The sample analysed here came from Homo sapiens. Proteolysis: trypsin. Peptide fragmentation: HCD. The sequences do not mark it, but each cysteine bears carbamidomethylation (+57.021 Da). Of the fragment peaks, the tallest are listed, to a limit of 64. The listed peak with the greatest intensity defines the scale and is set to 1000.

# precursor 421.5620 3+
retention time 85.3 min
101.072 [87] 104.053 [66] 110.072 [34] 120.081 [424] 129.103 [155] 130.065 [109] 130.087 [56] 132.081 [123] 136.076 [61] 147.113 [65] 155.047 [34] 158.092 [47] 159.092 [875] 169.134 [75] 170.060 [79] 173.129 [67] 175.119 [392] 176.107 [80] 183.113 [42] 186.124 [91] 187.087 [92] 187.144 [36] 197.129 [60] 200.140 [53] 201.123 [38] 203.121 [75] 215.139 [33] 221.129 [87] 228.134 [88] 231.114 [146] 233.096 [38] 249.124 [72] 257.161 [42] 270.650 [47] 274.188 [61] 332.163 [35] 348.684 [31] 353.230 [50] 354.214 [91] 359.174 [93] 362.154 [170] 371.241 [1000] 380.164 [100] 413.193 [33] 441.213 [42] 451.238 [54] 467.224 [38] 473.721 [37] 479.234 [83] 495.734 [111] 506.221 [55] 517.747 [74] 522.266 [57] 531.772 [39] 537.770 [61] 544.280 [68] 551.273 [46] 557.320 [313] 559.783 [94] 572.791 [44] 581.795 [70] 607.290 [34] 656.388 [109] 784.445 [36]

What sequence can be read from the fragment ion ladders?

A neutral mass of 1261.664 Da follows from the precursor at m/z 421.5620 with charge 3+.

Series: y; read from: C-terminus; start: water plus a proton (19.018):
y1 175.119: +156.101 = R
y2 274.188: +99.069 = V
y3 371.241: +97.053 = P
y4 557.320: +186.079 = W
y5 656.388: +99.068 = V
y6 784.445: +128.057 = Q
From the last y ion to the whole peptide (MH+): 478.23 = an unresolved gap

In the b series, reading runs from the N-terminus and begins at a proton (1.007):
b2 249.124: +248.117 = a gap (could be F + T, in either order)
b3 380.164: +131.040 = M
b4 479.234: +99.070 = V
b5 607.290: +128.056 = Q

These steps get as far as [248.117]MVQVWPVR, leaving the gaps open.

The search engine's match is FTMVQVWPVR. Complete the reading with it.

FT accounts for the 248.117 gap (calc. 248.116).
Calculated mass 1261.664 Da; observed 1261.664 Da.

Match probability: 99%
Assignments:
y1: 175.119
y2: 274.188
y3: 371.241
y3^2+: 186.124
y4: 557.320
y5: 656.388
y6: 784.445
b2: 249.124
b3: 380.164
b4: 479.234
b5: 607.290
y1-NH3: 158.092
y2-NH3: 257.161
y3-H2O: 353.230
y3-NH3: 354.214
y4-NH3^2+: 270.650
b2-H2O: 231.114
b3-H2O: 362.154
a2: 221.129
a4: 451.238
internal PV-CO: 169.134
internal PV: 197.129
internal VQ-CO: 200.140
internal VQ: 228.134
internal TM: 233.096
internal TMV: 332.163
internal MVQ: 359.174
Imm-Q: 101.072
Imm-M: 104.053
Imm-F: 120.081
Imm-W: 159.092